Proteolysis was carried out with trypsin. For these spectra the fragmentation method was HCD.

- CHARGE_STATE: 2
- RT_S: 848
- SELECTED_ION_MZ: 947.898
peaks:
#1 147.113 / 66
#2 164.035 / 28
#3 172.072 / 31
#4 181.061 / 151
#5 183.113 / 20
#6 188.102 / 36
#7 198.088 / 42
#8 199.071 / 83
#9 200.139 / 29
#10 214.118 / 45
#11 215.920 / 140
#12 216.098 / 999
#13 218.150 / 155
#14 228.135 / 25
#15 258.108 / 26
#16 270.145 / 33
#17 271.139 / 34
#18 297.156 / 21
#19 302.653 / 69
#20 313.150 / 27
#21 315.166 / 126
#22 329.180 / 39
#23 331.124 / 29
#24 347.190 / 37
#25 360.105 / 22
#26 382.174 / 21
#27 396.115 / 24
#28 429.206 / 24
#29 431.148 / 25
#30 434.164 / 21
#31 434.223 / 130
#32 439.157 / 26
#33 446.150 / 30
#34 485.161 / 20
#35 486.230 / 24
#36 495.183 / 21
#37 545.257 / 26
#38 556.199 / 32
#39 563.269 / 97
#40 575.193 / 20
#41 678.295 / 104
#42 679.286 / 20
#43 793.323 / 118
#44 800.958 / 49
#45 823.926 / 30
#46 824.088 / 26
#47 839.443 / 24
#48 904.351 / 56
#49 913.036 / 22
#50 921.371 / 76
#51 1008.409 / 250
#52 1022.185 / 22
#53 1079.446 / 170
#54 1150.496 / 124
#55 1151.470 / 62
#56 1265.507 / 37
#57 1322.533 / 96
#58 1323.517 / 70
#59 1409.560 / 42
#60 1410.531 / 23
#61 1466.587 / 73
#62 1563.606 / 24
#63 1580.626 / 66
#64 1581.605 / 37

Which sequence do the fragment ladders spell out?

The 2+ precursor ion, m/z 947.898, has neutral mass 1893.781 Da.

The y series goes from the C-terminus, and its starting value is water plus a proton (19.018):
y1 147.113: +128.095 = K
y2 218.150: +71.037 = A
y3 347.190: +129.040 = E
y4 434.223: +87.033 = S
y5 563.269: +129.046 = E
y6 678.295: +115.026 = D
y7 793.323: +115.028 = D
y8 921.371: +128.048 = Q
y9 1008.409: +87.038 = S
y10 1079.446: +71.037 = A
y11 1150.496: +71.050 = A
y12 1265.507: +115.011 = D
y13 1322.533: +57.026 = G
y14 1409.560: +87.027 = S
y15 1466.587: +57.027 = G
y16 1580.626: +114.039 = N
Delta mass, final y ion to intact peptide (MH+): 314.16 = possibly K + W (order not shown)

The b series goes from the N-terminus, and its starting value is a proton (1.007):
b2 216.098: +215.091 = possibly N + T, or Q + S (order not shown)
b3 315.166: +99.068 = V
b4 429.206: +114.040 = N
b5 486.230: +57.024 = G

Putting the steps together: [215.091 Da]VNGSGDAASQDDESEAK. This is not a full sequence.

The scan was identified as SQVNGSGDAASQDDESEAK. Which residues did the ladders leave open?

215.091: SQ, 215.091 by calculation
The peptide's calculated mass is 1893.782 Da.

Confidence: very high, 99%
Peak identities:
* 147.11 = y1
* 172.07 = NG internal
* 188.10 = a2
* 198.09 = b2-H2O
* 199.07 = b2-NH3
* 200.14 = y2-H2O
* 214.12 = VN internal
* 216.10 = b2
* 218.15 = y2
* 228.14 = QV internal
* 258.11 = DAA internal
* 271.14 = VNG internal
* 297.16 = b3-H2O
* 315.17 = b3
* 329.18 = y3-H2O
* 331.12 = SQD internal
* 347.19 = y3
* 360.11 = DDE internal
* 429.21 = b4
* 434.22 = y4
* 446.15 = SQDD internal
* 486.23 = b5
* 545.26 = y5-H2O
* 563.27 = y5
* 678.30 = y6
* 793.32 = y7
* 904.35 = y8-NH3
* 921.37 = y8
* 1008.41 = y9
* 1079.45 = y10
* 1150.50 = y11
* 1265.51 = y12
* 1322.53 = y13
* 1409.56 = y14
* 1466.59 = y15
* 1563.61 = y16-NH3
* 1580.63 = y16